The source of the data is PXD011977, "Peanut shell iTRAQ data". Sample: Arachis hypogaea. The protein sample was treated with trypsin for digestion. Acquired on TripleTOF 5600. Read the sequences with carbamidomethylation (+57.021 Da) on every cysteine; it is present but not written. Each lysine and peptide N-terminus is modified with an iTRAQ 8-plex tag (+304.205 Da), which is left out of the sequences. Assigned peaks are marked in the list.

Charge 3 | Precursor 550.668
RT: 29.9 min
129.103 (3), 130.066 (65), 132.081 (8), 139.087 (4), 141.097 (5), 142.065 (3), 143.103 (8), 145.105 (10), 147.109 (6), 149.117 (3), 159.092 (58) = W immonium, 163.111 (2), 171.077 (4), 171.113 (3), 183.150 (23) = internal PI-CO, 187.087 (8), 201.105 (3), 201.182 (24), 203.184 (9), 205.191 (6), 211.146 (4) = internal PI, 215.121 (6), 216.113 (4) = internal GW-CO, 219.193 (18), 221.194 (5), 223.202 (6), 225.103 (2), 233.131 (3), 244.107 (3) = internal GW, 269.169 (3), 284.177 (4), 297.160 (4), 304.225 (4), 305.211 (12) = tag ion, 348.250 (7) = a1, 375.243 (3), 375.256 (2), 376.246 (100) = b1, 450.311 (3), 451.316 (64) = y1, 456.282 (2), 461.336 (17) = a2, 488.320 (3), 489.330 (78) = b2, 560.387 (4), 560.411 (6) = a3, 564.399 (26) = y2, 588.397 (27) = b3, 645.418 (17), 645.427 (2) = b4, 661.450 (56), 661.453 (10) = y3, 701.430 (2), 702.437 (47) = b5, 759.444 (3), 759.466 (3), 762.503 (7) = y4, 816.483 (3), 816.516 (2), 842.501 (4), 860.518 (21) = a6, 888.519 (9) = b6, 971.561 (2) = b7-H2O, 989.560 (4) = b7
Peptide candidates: {"ALVGGWTPIK": 0.99}
Modified residues: only the fixed ones | Elemental formula: C64[13C]14H128N18[15N]2O18 | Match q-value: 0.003 | Peptide ends: one end was not made by the enzyme | Stretches of unproven order: none